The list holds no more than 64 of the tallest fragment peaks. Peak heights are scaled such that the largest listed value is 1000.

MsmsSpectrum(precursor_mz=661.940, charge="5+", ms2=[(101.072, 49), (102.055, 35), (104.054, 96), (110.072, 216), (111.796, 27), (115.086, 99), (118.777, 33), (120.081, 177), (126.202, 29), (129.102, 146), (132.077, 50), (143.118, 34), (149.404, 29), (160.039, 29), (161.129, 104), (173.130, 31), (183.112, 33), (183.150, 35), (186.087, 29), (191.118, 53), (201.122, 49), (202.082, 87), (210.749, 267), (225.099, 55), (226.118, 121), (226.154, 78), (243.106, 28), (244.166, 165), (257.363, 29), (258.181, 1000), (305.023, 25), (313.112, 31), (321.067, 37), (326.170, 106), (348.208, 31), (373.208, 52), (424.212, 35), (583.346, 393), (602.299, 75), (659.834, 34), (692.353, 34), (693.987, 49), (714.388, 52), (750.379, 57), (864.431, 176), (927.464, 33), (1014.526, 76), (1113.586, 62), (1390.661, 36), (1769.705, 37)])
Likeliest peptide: no reliable match
Precursor neutral mass: 3304.664 Da

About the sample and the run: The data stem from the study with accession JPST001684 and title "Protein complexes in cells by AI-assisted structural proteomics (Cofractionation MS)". In terms of species, the sample is from Bacillus subtilis subsp. subtilis str. 168. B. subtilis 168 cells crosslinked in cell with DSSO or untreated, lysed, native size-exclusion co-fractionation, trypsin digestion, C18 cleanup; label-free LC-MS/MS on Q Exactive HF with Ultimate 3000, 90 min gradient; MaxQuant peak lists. Conditions of this sample: strain: 168. The peptides come from proteins digested with trypsin.